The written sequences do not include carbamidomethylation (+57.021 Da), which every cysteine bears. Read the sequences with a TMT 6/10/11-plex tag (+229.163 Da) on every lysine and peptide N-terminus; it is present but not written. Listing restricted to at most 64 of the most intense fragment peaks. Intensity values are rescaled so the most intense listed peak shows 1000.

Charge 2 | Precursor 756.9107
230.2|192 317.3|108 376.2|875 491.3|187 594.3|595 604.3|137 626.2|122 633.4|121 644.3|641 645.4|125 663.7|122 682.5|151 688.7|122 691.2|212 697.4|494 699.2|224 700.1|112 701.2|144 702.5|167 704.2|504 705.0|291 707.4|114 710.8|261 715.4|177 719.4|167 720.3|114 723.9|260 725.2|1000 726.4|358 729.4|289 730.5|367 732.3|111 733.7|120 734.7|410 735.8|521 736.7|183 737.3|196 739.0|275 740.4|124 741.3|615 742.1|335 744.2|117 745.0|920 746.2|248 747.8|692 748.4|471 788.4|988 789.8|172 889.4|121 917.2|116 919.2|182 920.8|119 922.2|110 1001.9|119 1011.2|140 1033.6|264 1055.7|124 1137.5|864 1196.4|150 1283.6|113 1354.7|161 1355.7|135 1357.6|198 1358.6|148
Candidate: SYNMPSLDK (confidence 99%)
Chemical formula: C61[13C]8H111N13[15N]2O20S; Precursor error: +0.6 ppm; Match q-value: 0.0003; Organism: Mus musculus; Neutral mass: 1511.807 Da; Residues whose order the peaks leave open: S1-Y2, P5-S6
Assignments:
- 376.2: y1
- 491.3: y2
- 594.3: b3
- 604.3: y3
- 707.4: b4-H2O
- 725.2: b4
- 747.8: parent-H2O++
- 788.4: y5
- 1033.6: y7
- 1137.5: b8

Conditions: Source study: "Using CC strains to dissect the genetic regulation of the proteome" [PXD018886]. The sample comes from Mus musculus. Sample details: material: liver; strain: Collaborative Cross inbred strains (mixed); mixed: 10 Collaborative Cross mice of both sexes plus pooled reference channel. The protease used was trypsin. Data were collected with CID fragmentation on Orbitrap Fusion Lumos. Fragment m/z values are accurate only to about 0.5.